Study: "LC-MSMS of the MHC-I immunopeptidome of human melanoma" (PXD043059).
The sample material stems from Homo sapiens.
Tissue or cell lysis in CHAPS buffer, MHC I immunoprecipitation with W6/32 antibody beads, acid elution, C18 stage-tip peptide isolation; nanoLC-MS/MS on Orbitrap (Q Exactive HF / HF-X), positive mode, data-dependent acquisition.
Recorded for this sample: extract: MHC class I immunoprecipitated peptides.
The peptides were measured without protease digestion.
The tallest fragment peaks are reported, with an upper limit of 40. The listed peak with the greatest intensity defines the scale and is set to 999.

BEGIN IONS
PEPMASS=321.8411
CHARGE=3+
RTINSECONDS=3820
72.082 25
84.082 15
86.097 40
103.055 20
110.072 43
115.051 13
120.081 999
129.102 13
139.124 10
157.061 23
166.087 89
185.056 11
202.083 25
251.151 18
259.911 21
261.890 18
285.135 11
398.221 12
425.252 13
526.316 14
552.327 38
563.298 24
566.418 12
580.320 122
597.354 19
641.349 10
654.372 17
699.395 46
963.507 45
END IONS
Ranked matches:
1) SNKLHFAF (confidence 90%)
Mods: none
Elemental formula: C46H66N12O11
Calculated mass: 962.4974 Da
Precursor mass error: +4.2 ppm
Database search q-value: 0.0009
Protein match: Calcineurin B homologous protein 1 (CHP1, Q99653)
Protein positions: 112-119
Observed mass: 962.501 Da
Stretches of unproven order: S1-N2, K3-H5, F6-A7
Labelled peaks: [(120.081, "imm F"), (580.320, "b5"), (166.087, "y1"), (963.507, "precursor"), (110.072, "imm H"), (86.097, "imm L/I"), (552.327, "a5"), (202.083, "b2"), (563.298, "b5-NH3"), (251.151, "internal-LH"), (84.082, "imm K-NH3"), (526.316, "internal-KLHF"), (425.252, "b4-H2O"), (398.221, "internal-LHF"), (285.135, "internal-HF"), (185.056, "b2-NH3")]